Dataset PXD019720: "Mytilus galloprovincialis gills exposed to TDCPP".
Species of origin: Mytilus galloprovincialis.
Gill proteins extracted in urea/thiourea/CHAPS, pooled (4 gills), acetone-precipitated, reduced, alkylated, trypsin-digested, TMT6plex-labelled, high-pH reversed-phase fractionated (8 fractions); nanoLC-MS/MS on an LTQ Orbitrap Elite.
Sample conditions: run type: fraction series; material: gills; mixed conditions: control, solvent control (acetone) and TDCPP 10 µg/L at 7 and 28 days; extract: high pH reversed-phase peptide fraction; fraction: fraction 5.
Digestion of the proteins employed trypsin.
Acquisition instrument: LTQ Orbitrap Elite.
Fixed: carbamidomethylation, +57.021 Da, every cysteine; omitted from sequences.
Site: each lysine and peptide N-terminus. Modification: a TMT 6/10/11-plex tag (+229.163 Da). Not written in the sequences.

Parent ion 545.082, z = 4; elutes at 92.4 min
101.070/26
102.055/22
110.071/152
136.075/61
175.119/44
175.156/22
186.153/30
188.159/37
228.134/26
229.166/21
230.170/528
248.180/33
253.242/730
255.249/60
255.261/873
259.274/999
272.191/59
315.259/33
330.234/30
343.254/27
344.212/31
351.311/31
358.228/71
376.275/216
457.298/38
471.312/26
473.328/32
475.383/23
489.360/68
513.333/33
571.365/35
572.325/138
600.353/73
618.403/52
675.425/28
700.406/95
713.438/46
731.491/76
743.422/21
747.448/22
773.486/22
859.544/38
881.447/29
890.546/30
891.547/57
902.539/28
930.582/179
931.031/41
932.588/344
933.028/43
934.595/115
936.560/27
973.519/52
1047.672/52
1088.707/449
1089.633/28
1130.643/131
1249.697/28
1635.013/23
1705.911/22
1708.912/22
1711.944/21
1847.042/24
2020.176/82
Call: AKDELDWQKK (prob. 0.90)
Elemental formula: C88[13C]16H169N19[15N]4O26; Explained intensity: 15%; Cleavages seen: 4 of 9; Source protein: Tektin (MGAL_10B039022, A0A8B6CY60); Residues: 274-283
Interpreted peaks: 101.070 = imm(Q), 102.055 = imm(E), 230.170 = cleaved tag, 376.275 = y1, 773.486 = b3, 902.539 = b4, 1047.672 = y4, 1130.643 = b6